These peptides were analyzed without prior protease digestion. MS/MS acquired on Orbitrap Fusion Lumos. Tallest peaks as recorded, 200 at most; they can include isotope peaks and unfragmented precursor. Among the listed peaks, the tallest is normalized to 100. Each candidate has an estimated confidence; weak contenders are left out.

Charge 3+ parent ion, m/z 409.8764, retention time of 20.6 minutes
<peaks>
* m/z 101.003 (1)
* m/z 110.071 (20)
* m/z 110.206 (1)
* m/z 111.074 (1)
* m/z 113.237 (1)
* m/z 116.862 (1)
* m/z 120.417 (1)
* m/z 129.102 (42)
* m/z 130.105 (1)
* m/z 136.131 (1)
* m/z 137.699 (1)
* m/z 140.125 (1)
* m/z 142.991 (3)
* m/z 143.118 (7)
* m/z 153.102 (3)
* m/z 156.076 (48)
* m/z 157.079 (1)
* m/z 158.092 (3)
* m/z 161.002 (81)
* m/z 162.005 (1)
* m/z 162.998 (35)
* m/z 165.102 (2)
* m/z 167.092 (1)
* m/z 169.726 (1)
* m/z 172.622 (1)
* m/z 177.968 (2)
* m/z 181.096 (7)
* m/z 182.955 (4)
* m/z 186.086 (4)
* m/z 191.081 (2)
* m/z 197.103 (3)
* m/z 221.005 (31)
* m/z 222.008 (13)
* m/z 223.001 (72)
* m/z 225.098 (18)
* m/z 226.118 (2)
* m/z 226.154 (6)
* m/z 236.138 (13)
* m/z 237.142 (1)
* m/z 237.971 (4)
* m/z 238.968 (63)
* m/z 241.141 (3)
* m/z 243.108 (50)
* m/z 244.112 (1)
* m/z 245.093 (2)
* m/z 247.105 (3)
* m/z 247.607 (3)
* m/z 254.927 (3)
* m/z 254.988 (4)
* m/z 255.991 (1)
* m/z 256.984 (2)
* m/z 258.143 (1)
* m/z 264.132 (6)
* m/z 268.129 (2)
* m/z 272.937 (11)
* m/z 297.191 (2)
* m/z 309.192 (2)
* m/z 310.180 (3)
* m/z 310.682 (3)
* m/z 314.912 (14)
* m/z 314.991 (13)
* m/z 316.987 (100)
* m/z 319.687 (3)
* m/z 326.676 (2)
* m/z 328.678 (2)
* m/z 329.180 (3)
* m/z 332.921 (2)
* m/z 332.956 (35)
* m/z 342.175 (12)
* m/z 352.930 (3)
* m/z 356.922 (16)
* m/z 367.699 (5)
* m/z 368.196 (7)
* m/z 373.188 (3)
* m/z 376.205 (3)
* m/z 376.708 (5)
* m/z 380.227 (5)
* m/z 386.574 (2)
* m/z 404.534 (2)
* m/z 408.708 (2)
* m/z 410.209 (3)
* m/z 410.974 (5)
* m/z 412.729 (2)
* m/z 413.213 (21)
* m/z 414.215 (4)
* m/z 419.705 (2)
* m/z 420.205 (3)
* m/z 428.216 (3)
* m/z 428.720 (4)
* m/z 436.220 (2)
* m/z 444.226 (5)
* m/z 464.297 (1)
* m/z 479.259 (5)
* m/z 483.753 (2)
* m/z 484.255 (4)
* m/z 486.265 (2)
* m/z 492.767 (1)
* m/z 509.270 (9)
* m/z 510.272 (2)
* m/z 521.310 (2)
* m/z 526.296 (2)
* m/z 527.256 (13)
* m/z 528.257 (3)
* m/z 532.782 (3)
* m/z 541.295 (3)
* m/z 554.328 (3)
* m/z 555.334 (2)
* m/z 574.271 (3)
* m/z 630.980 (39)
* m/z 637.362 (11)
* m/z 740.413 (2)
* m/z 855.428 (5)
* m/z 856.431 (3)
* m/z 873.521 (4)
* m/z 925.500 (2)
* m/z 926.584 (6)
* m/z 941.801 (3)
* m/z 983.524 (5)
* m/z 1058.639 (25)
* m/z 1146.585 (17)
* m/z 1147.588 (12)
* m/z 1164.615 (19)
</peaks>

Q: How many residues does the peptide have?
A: The peptide is 11 residues long.

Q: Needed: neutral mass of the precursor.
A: In daltons, 1226.607, from (m/z − 1.00728) × 3.

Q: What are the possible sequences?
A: M(ox)PKAEKNAVSH
Probability: 99%

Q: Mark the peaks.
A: H immonium = 110.071, H immonium 13C = 111.074, y(1) = 156.076, y(1) 13C = 157.079, b(2)-CH4SO = 181.096, y(2)-H2O = 225.098, y(2) = 243.108, y(2) 13C = 244.112, b(2) = 245.093, int AVS = 258.143, y(5)^2+ = 264.132, int PKA = 297.191, b(3)-CH4SO = 309.192, int KAE = 329.180, y(3) = 342.175, b(3) = 373.188, b(4)-CH4SO = 380.227, y(4) = 413.213, y(4) 13C = 414.215, y(8)-NH3^2+ = 419.705, y(8)^2+ = 428.216, b(4) = 444.226, y(9)-NH3^2+ = 483.753, b(9)-H2O^2+ = 484.255, b(5)-CH4SO = 509.270, b(5)-CH4SO 13C = 510.272, y(5) = 527.256, y(5) 13C = 528.257, int PKAEK = 554.328, int PKAEK 13C = 555.334, b(6)-CH4SO = 637.362, y(8) = 855.428, y(8) 13C = 856.431, y(9) = 983.524

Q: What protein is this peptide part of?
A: Inosine triphosphate pyrophosphatase (ITPA, Q9BY32, Homo sapiens), residues 167 to 177.

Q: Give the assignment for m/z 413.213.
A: mz=413.213; ion=y(4); description=the last 4 residues (AVSH), charge 1+